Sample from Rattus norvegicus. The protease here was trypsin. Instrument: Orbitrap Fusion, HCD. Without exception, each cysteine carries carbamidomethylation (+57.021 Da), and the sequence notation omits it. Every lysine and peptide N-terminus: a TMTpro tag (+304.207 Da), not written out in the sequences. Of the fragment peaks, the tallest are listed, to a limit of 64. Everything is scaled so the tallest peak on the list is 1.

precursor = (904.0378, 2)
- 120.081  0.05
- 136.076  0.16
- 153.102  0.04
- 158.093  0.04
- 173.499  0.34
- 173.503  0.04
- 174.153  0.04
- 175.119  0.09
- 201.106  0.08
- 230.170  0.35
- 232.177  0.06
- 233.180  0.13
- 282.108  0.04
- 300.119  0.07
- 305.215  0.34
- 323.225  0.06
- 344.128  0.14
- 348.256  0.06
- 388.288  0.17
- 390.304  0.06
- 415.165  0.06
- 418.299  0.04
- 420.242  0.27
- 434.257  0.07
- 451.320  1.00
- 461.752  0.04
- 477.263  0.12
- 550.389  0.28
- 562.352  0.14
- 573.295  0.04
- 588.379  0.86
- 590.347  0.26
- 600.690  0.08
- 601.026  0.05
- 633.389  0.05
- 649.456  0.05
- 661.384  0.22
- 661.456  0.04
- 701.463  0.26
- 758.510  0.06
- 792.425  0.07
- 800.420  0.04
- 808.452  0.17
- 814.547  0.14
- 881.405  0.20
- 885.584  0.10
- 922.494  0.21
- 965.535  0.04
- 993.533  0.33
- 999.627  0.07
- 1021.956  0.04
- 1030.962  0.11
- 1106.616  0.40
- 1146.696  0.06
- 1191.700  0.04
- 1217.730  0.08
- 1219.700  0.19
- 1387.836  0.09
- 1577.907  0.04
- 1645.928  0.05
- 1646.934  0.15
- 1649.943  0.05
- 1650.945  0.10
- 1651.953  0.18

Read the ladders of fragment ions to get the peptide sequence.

The neutral mass calculated from the precursor m/z 904.0378 and charge 2+ is 1806.061 Da.

For the y series, read from the C-terminus and start from water plus a proton (19.018):
y1 451.320: +432.302 = K(+304.21)
y2 588.379: +137.059 = H
y3 701.463: +113.084 = L/I
y4 814.547: +113.084 = L/I
y5 885.584: +71.037 = A
y6 999.627: +114.043 = N
y7 1146.696: +147.069 = F
y8 1217.730: +71.034 = A
y10 1387.836: +170.106 = a gap that could be A + V, or G + L/I
MH+ - last y ion: 419.23 = D with the terminal +304.21

The b series goes from the N-terminus, and its starting value is a proton (1.007):
b1 420.242: +419.235 = D with the terminal +304.21
b2 477.263: +57.021 = G
b3 590.347: +113.084 = L/I
b4 661.384: +71.037 = A
b5 808.452: +147.068 = F
b6 922.494: +114.042 = N
b7 993.533: +71.039 = A
b8 1106.616: +113.083 = L/I
b9 1219.700: +113.084 = L/I
Mass difference, last b ion to MH+ minus H2O: 569.36 = a gap that could be H + K(+304.21)

Sequence matched: DGLAFNALIHK (theoretical mass 1806.065 Da). Note that the steps do not separate L from I.

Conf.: confident
Fragment assignments: {"imm F": 120.081, "whole tag": 305.215, "b1": 420.242, "y1": 451.320, "b2": 477.263, "a3": 562.352, "y2": 588.379, "b3": 590.347, "a4": 633.389, "b4": 661.384, "y3": 701.463, "b5": 808.452, "y4": 814.547, "y5": 885.584, "b6": 922.494, "a7": 965.535, "b7": 993.533, "y6": 999.627, "b8": 1106.616, "y7": 1146.696, "a9": 1191.700, "y8": 1217.730, "b9": 1219.700, "y10": 1387.836}